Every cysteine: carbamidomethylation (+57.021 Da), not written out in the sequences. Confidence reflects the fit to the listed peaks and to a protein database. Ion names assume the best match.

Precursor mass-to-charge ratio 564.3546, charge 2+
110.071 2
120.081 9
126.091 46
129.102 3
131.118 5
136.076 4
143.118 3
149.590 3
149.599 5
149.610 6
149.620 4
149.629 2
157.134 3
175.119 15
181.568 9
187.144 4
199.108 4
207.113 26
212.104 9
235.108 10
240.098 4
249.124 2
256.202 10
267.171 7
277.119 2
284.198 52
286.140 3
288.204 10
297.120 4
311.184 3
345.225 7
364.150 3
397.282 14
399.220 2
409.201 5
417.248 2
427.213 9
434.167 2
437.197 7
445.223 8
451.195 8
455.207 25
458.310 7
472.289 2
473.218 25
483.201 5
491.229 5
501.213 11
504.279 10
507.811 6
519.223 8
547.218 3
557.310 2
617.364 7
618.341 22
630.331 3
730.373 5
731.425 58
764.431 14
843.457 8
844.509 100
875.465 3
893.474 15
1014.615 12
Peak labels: 844.509 [y7]; 731.425 [y6]; 284.198 [b2]; 126.091 [Imm-K(ac)-NH3]; 618.341 [y5]; 175.119 [y1]; 397.282 [b3]; 1014.615 [y8]; 256.202 [a2]; 288.204 [y2]; 458.310 [y4]; 267.171 [b2-NH3]; 345.225 [y3]; 507.811 [y8++]; 143.118 [Imm-K(ac)]; 557.310 [int K[Acetyl]ILC]
Proposed sequence: LK[Acetyl]ILCLGIR [very strong]
Modified residues: acetylation on K2
Intensity explained: 53%
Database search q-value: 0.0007
From protein: GPI transamidase component GAA1 (GAA1, P39012)
Protein positions: 271-279
Order not shown by the fragments: none

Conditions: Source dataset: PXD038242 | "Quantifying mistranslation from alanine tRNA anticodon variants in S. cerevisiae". The sample was sourced from Saccharomyces cerevisiae. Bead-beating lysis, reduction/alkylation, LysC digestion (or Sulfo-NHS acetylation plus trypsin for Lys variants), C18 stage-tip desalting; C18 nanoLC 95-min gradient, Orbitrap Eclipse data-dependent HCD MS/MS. Sample details: material: cells; medium: medium lacking leucine and uracil. The peptides come from proteins digested with trypsin. Acquired on Orbitrap Eclipse with HCD.